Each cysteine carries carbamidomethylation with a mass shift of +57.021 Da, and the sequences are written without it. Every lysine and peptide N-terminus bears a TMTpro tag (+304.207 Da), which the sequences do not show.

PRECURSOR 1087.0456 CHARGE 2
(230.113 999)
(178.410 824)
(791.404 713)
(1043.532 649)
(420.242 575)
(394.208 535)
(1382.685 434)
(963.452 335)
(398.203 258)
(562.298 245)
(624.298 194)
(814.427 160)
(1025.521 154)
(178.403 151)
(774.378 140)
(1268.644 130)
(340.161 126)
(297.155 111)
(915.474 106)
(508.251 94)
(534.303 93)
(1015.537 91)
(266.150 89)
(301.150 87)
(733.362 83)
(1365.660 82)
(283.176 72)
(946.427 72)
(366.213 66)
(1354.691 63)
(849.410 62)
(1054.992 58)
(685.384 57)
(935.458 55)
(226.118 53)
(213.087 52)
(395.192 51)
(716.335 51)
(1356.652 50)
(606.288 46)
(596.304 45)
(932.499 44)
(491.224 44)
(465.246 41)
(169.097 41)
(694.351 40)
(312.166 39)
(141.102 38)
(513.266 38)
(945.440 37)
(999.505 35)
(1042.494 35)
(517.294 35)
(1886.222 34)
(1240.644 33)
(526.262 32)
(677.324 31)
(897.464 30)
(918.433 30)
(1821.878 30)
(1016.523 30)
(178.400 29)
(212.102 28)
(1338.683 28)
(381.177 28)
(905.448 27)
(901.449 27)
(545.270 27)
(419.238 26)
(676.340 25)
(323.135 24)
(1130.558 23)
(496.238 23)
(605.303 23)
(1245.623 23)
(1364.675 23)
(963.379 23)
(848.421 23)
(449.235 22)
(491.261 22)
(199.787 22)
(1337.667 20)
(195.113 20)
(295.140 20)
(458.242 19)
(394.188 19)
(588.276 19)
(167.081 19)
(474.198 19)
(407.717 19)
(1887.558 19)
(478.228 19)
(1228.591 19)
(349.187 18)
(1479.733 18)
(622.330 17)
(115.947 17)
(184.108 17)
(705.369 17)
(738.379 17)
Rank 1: DPPAETQPQNPPAQPAPN
Match confidence: confident, 99%
Could also be: none found
Formula: C88[13C]7H146N24[15N]2O32; Monoisotopic mass: 2172.0772 Da; Precursor mass error: -0.3 ppm; Matched intensity: 68%; Bond coverage: 13 of 17; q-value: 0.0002; Source protein: Putative lipid scramblase CLPTM1 (CLPTM1, O96005); Position in protein: 34-51; Species: Homo sapiens; Observed mass: 2172.077 Da; Peptide ends: one end was not made by the enzyme; Residues the ladder does not order: P3-A4, P8-Q9, P12-A13, P17-N18
Annotated peaks:
  230.11 y2 +PN
  301.15 y3 +A
  398.20 y4 +P
  526.26 y5 +Q
  694.35 y7 +PA
  791.40 y8 +P
  905.45 y9 +N
  1130.56 y11 +PQ
  420.24 b1 +D
  517.29 b2 +P
  685.38 b4 +PA
  814.43 b5 +E
  915.47 b6 +T
  1043.53 b7 +Q
  1268.64 b9 +PQ
  1382.69 b10 +N
  1479.73 b11 +P
  212.10 y2-H2O
  213.09 y2-NH3
  381.18 y4-NH3
  677.32 y7-NH3
  774.38 y8-NH3
  897.46 b6-H2O
  1025.52 b7-H2O
  1364.68 b10-H2O
  1365.66 b10-NH3
  1015.54 a7
  1240.64 a9
  1354.69 a10
  141.10 internal PA-CO
  169.10 internal PA
  195.11 internal PP
  226.12 internal QP
  266.15 internal PPA
  297.16 internal PAQ
  340.16 internal PQN
  394.21 internal PPAQ
  395.19 internal PPAE
  465.25 internal PAQPA
  491.26 internal PPAQP
  496.24 internal PPAET
  562.30 internal PPAQPA
  605.30 internal PQNPPA
  624.30 internal PPAETQ

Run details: The sample was taken from Homo sapiens. Conditions of this sample: strain: HCT116; material: cell lysate; extract: soluble fraction after 48-58 °C heat gradient; multiplexed treatments: water control, O-acetyl-ADP-ribose, ADP-ribose, nicotinamide, NAD, AMP (1 mM each). For digestion, trypsin was used. The instrument was Orbitrap Fusion Lumos, and the fragmentation method was HCD.